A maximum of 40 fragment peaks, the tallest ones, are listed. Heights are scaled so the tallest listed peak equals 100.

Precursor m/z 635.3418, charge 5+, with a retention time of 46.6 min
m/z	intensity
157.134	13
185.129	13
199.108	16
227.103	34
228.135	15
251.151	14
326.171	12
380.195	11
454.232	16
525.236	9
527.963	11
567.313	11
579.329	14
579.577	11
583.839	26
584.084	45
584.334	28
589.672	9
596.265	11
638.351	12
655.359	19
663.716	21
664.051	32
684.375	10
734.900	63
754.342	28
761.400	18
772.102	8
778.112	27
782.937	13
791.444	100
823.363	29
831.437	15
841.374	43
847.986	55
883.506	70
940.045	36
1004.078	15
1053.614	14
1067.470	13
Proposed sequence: no reliable match

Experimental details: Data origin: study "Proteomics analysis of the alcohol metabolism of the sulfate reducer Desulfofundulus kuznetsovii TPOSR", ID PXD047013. The sample was taken from Desulfofundulus sp. TPOSR. Cleavage enzyme: trypsin. Acquired on Orbitrap Exploris 480 with HCD.